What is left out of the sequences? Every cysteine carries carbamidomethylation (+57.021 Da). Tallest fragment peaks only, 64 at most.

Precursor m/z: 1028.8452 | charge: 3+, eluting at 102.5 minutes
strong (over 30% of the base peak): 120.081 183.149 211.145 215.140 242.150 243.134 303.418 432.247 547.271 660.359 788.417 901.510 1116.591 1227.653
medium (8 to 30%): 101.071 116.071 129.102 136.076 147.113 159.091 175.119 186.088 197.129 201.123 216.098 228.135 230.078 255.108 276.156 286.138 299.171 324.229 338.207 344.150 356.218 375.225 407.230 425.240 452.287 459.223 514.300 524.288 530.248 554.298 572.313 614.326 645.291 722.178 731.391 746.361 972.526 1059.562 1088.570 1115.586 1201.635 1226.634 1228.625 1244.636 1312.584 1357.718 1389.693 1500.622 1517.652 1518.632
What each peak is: 147.11 -> y1 +K | 276.16 -> y2 +E | 375.23 -> y3 +V | 432.25 -> y4 +G | 547.27 -> y5 +N[Deamidated] | 660.36 -> y6 +L | 731.39 -> y7 +A | 788.42 -> y8 +G | 901.51 -> y9 +L | 972.53 -> y10 +A | 1059.56 -> y11 +S | 1116.59 -> y12 +G | 1244.64 -> y13 +Q | 1357.72 -> y14 +I | 243.13 -> b2 +EL | 356.22 -> b3 +L | 1517.65 -> b13 | 129.10 -> y1-H2O | 530.25 -> y5-NH3 | 1226.63 -> y13-H2O | 614.33 -> y13-NH3²⁺ | 338.21 -> b3-H2O | 425.24 -> b4-H2O | 572.31 -> b5-H2O | 1500.62 -> b13-NH3 | 215.14 -> a2 | 183.15 -> internal PI-CO | 186.09 -> internal QG | 201.12 -> internal LS | 211.15 -> internal PI | 216.10 -> internal NT | 230.08 -> internal DN | 242.15 -> internal IQ | 286.14 -> internal LN[Deamidated]G | 299.17 -> internal IQG | 324.23 -> internal PII | 452.29 -> internal PIIQ | 101.07 -> imm Q | 120.08 -> imm F | 136.08 -> imm Y
Call: ELLSFYDFDGDNTPIIQGSALGALN[Deamidated]GVEK 99%
Mods: deamidation on N25
Formula: C138H210N32O48
Monoisotopic mass: 3083.4975 Da
Matched intensity: 75%
Cleavages seen: 17 of 28
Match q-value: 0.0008

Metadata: Enzyme used for proteolysis: trypsin. Fragmentation = HCD.